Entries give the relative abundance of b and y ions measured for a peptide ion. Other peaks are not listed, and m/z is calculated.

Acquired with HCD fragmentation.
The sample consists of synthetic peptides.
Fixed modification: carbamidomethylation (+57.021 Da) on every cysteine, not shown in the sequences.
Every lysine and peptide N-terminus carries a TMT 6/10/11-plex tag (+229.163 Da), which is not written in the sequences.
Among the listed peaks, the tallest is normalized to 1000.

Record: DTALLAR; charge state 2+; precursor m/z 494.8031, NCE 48
<pre>
175.119,"680" (y1)
246.156,"90" (y2)
345.197,"250" (b1)
359.240,"40" (y3)
446.245,"470" (b2)
472.324,"50" (y4)
517.282,"1000" (b3)
543.361,"50" (y5)
630.366,"440" (b4)
644.409,"270" (y6)
743.450,"40" (b5)
</pre>

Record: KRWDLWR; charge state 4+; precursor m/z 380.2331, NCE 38
<pre>
175.119,"800" (y1)
248.515,"110" (b2³⁺)
294.218,"130" (b1²⁺)
310.541,"30" (b3³⁺)
348.883,"1000" (b4³⁺)
361.198,"750" (y2)
372.268,"120" (b2²⁺)
386.578,"30" (b5³⁺)
465.308,"20" (b3²⁺)
466.248,"30" (y6²⁺)
474.282,"830" (y3)
522.821,"150" (b4²⁺)
579.363,"20" (b5²⁺)
587.428,"10" (b1)
589.309,"210" (y4)
775.389,"90" (y5)
</pre>

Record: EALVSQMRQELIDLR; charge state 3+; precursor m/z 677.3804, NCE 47
<pre>
175.119,"420" (y1)
288.203,"1000" (y2)
359.213,"150" (b1)
403.230,"20" (y3)
430.250,"230" (b2)
543.334,"270" (b3)
572.821,"30" (b8²⁺)
629.398,"30" (y5)
636.850,"20" (b9²⁺)
642.402,"120" (b4)
701.372,"60" (b10²⁺)
729.434,"50" (b5)
757.914,"20" (b11²⁺)
758.441,"30" (y6)
857.493,"30" (b6)
871.969,"10" (b13²⁺)
886.499,"20" (y7)
</pre>